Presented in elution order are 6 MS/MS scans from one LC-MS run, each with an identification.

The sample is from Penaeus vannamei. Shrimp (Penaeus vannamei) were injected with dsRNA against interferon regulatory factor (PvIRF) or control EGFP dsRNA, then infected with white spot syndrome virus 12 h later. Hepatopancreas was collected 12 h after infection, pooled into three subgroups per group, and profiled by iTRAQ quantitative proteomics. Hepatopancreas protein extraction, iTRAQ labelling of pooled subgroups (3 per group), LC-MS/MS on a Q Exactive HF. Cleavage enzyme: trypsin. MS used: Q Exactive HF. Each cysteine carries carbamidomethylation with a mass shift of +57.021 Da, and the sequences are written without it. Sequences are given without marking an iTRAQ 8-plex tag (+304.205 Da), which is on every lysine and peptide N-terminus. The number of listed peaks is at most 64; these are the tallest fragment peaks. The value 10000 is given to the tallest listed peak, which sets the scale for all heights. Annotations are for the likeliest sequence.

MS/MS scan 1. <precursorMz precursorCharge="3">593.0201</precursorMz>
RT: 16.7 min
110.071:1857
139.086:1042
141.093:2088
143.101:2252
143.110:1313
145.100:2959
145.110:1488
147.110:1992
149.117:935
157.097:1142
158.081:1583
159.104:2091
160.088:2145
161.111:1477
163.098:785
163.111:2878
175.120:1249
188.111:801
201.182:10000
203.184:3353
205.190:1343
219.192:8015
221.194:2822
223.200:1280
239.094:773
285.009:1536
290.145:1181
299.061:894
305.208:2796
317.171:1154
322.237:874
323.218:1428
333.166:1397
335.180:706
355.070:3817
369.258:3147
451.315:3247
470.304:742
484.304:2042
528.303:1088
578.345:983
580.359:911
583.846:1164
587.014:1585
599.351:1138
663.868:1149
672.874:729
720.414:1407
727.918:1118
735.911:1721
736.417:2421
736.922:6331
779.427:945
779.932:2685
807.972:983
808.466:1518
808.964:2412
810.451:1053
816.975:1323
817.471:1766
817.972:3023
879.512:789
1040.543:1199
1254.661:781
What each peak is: y1 +K at 451.315; y2 +E at 580.359; y4 +TE at 810.451; y6 +TE at 1040.543; b1^2 +K at 369.258; b3^2 +TE at 484.304; b5^2 +TE at 599.351; b6^2 +E at 663.868; parent-18^3 at 587.014
Suggested sequence: KTETEEK - strong, 90%
Molecular formula: C56[13C]21H133N18[15N]3O25; Protein match: Beta-thymosin 3 (C7M84_021315, A0A423U8V3); Observed mass: 1776.038 Da; Order taken from the database: T2-E3, T4-E5

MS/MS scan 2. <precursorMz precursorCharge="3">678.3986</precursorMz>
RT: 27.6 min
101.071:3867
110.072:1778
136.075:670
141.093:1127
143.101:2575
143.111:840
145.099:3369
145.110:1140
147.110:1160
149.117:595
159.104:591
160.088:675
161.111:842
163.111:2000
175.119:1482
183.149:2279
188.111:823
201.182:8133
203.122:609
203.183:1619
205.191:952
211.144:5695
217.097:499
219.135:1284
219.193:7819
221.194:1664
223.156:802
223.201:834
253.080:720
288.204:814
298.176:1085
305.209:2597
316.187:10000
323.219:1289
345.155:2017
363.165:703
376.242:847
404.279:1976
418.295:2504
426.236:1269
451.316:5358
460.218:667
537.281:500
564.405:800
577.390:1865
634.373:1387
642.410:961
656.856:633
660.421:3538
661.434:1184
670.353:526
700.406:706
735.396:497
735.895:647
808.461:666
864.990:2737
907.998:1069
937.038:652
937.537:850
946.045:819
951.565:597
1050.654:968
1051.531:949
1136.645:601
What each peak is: y1 +K at 451.316; y2 +I at 564.405; y6^2 at 700.406; y8^2 +TD at 808.461; b1 +L at 418.295; b3 +TD at 634.373; b7^2 at 735.396; intact tag at 305.209; b7^2 isotope at 735.895
Suggested sequence: LTDKCNEIK - strong, 90%
Molecular formula: C67[13C]21H153N22[15N]3O26S; Protein match: Ribosomal protein (C7M84_018665, A0A3R7PEP7); Observed mass: 2032.174 Da; Order taken from the database: T2-D3, K4-E7

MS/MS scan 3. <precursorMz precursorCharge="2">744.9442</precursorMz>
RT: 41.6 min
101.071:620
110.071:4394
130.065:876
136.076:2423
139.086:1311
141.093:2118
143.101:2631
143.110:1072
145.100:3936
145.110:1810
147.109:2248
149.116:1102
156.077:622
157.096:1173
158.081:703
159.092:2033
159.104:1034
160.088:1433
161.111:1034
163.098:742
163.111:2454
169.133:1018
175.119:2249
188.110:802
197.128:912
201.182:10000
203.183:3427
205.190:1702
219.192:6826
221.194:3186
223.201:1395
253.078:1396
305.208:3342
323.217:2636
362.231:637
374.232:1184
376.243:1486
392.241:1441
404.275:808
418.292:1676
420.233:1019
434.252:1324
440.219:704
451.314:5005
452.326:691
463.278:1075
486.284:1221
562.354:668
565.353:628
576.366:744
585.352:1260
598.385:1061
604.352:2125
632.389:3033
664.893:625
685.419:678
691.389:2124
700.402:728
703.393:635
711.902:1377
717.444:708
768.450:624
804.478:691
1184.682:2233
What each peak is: y1 +K at 451.314; y2 +F at 598.385; y3 +S at 685.419; b1 +S at 392.241; b2 +A at 463.278; b3 +L at 576.366; b4 +D at 691.389; b5 +L at 804.478
Suggested sequence: SALDLSFK - strong, 90%
Molecular formula: C54[13C]14H113N15[15N]2O19; Observed mass: 1487.874 Da; Order taken from the database: none

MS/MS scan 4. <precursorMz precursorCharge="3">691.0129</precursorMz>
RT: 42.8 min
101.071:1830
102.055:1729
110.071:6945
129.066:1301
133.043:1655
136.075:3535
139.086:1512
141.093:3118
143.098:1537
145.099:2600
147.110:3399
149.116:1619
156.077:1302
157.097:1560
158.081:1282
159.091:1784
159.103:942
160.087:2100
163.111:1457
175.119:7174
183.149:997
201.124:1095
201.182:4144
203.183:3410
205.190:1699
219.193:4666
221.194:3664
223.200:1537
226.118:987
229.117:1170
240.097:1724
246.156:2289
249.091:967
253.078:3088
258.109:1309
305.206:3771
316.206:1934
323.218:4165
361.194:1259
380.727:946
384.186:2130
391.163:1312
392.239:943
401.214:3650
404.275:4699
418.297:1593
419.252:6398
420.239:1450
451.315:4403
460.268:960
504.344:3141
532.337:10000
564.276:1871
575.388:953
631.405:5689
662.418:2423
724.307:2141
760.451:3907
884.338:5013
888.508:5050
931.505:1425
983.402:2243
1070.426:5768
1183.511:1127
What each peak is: y1 +R at 175.119; y3 +PE at 401.214; y4 +Y at 564.276; y5 +C at 724.307; y6 +C at 884.338; y7 +V at 983.402; y8 +S at 1070.426; y9 +I at 1183.511; b1 +N at 419.252; b2 +I at 532.337; b3 +V at 631.405; b4 +E at 760.451; b5 +Q at 888.508; y3-17 at 384.186; a2 at 504.344; IS internal at 201.124; VE internal at 229.117; EQ-18 internal at 240.097; EQ internal at 258.109; immonium Q at 101.071; immonium E at 102.055; immonium C(cam) at 133.043; immonium Y at 136.075
Suggested sequence: NIVEQISVCCYPER - very strong, 99%
Molecular formula: C81[13C]7H143N24[15N]O28S2; Protein match: Putative caprin-1-like isoform X2 (C7M84_000474, A0A423TWD5); Observed mass: 2070.017 Da; Order taken from the database: P12-E13

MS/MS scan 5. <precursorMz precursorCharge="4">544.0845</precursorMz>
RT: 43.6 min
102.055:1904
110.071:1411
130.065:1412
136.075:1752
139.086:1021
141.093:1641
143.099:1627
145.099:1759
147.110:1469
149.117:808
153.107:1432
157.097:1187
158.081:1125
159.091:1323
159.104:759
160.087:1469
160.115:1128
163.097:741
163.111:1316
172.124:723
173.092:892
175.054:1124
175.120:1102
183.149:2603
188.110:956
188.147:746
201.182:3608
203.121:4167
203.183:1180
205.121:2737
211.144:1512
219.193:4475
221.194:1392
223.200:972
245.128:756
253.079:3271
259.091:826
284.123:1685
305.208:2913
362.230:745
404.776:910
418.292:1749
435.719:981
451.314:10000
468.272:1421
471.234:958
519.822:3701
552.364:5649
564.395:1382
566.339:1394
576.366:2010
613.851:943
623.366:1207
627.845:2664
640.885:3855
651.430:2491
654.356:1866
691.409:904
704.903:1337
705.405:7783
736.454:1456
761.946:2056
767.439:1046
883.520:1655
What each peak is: y1 +K at 451.314; y2 +T at 552.364; y3 +V at 651.430; b2^2 +AK at 404.776; b4^2 +TE at 519.822; b5^2 +L at 576.366; b6^2 +E at 640.885; b7^2 +E at 705.405; b8^2 +L at 761.946; immonium E at 102.055
Suggested sequence: AKTELEELVTK - very strong, 99%
Molecular formula: C76[13C]21H169N22[15N]3O29; Observed mass: 2172.309 Da; Order taken from the database: A1-K2, T3-E4

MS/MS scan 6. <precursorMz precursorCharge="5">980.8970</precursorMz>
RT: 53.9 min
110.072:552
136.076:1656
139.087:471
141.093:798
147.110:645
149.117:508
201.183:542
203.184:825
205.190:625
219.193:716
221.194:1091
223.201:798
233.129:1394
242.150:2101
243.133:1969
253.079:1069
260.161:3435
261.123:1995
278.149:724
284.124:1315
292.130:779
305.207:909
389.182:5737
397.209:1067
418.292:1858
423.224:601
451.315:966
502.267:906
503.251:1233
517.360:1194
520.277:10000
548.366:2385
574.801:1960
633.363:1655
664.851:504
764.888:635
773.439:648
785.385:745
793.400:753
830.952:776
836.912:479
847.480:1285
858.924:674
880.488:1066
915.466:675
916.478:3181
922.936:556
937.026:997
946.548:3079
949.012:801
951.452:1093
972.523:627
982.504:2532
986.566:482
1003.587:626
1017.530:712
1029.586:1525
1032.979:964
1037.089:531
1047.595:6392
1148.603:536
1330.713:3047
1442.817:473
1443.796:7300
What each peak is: y1 +K at 451.315; y2 +P at 548.366; y8^2 at 773.439; y9^2 +D at 830.952; y10^2 +V at 880.488; y11^2 +L at 937.026; y12^2 +V at 986.566; y13^2 +T at 1037.089; b7 at 1148.603; b7^2 at 574.801; immonium Y at 136.076
Suggested sequence: TSRPESWPPSQNGDGYFQGDGFLTVLVDSEEYGKPK - strong, 90%
Molecular formula: C199[13C]21H331N54[15N]3O69; Protein match: Protein containing Polysaccharide lyase family 8, central (C7M84_023749, A0A3R7QLT7); Observed mass: 4899.449 Da; Order taken from the database: T1-W7, P8-L23, S29-K34